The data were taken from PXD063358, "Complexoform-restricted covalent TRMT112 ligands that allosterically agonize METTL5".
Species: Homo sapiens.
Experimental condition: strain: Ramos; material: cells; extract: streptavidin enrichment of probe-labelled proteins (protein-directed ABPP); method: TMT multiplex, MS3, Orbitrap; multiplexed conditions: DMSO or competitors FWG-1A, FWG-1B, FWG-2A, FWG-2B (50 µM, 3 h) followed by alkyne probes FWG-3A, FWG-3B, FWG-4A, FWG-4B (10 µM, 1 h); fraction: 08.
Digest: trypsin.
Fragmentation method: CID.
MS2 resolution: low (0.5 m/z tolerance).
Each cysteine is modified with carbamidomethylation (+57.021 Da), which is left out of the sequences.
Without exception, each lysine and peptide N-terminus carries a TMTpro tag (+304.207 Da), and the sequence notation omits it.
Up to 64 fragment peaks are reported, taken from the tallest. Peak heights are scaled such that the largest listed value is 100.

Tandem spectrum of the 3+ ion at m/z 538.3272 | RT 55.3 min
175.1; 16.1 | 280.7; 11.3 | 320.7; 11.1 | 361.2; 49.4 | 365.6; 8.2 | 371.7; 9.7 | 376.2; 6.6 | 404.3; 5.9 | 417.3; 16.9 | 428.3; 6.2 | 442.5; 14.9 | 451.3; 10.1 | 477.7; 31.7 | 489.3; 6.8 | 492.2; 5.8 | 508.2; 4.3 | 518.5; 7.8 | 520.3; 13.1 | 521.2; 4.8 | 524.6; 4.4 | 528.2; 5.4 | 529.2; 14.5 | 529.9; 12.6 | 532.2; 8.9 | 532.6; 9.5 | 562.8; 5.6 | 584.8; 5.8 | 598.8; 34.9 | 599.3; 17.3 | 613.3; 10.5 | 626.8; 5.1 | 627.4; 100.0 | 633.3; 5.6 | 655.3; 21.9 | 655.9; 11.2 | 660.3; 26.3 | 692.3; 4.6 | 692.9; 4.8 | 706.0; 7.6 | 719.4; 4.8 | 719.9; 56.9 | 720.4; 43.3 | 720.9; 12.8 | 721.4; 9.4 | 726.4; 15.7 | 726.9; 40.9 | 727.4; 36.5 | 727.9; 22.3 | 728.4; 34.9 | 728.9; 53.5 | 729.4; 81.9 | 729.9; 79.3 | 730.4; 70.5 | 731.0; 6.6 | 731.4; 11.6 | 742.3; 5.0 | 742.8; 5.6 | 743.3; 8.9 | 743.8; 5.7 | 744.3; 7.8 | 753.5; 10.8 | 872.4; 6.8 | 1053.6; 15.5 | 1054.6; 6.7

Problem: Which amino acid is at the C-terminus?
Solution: R, that is, arginine.

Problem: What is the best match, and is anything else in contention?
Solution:
1) VRPLLPSELER - secure, 99%

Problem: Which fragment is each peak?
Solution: 175.1 -> y1; 280.7 -> b2(2+); 365.6 -> y6(2+); 376.2 -> a1; 404.3 -> b1; 417.3 -> y3; 442.5 -> b5(2+); 528.2 -> y4-H2O; 529.2 -> y4-NH3; 598.8 -> b8(2+); 633.3 -> y5; 655.3 -> b9(2+); 719.9 -> b10(2+); 753.5 -> b4-NH3; 1053.6 -> y9; 1054.6 -> y9 isotope

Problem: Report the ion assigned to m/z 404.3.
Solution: Identity of m/z 404.3: b1 - the first residue (V), charge 1+.

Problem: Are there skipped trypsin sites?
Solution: Missed sites: 0.

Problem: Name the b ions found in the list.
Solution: b1, b2, b5, b8, b9 and b10.

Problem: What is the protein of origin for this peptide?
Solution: Kinesin-like protein KIF20A (KIF20A, O95235), residues 71 to 81.